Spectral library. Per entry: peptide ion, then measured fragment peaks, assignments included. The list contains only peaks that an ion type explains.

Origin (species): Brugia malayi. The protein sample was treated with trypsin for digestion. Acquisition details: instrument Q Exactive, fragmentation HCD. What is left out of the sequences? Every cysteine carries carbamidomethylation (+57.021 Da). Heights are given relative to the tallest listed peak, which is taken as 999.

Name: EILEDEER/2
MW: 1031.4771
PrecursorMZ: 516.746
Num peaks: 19
102.055 307 a1
112.087 123 imm(R-NH3)
158.092 162 y1-NH3
175.118 403 y1
215.138 999 a2
217.081 53 ED-CO internal
225.123 68 b2-H2O
243.132 291 b2
245.075 56 ED internal
287.134 52 y2-NH3
304.160 339 y2
338.205 62 b3-H2O
395.680 155 y6²⁺
415.191 114 y3-H2O
433.201 227 y3
548.228 487 y4
659.259 159 y5-H2O
677.271 559 y5
790.353 720 y6
Certainty: 99%

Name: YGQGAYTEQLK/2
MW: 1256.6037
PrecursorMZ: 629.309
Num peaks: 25
101.071 218 imm(Q)
129.066 67 GA internal
129.102 113 y1-H2O
130.086 99 y1-NH3
136.075 999 imm(Y)
147.112 109 y1
158.092 56 GQ-CO internal
186.087 82 GQ internal
193.097 51 a2
203.102 37 TE-CO internal
221.091 87 b2
231.097 62 TE internal
260.196 68 y2
349.149 62 b3
359.155 48 TEQ internal
370.244 37 y3-H2O
371.227 75 y3-NH3
510.260 93 y9-H2O²⁺
517.295 48 y4
618.342 126 y5
620.799 53 precursor-NH3²⁺
781.406 138 y6
852.442 65 y7
909.464 222 y8
1094.544 61 y10
Certainty: 99%

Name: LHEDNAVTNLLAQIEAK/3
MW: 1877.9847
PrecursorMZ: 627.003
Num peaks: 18
101.071 278 imm(Q)
110.071 928 imm(H)
129.102 643 y1-H2O
130.086 389 y1-NH3
147.112 681 y1
200.138 224 y2-H2O
201.122 214 y2-NH3
218.149 430 y2
251.149 612 b2
313.185 303 LAQ internal
329.180 415 y3-H2O
554.271 280 b10²⁺
609.257 231 b5
659.368 999 y6
680.296 913 b6
772.451 706 y7
779.362 425 b7
994.455 311 b9
Certainty: 99%

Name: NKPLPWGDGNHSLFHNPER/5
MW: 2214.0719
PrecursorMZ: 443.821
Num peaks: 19
110.071 999 imm(H)
120.081 257 imm(F)
158.092 85 y1-NH3
159.091 529 imm(W)
175.119 297 y1
226.118 101 b2-NH3
252.109 90 NH internal
284.139 115 PW internal
340.197 59 b3
401.213 385 y3
436.254 130 b4-NH3
453.279 133 b4
493.895 122 y13³⁺
498.229 88 y4-NH3
515.255 167 y4
550.334 74 b5
652.315 64 y5
740.336 71 y13²⁺
999.497 70 y8
Certainty: 99%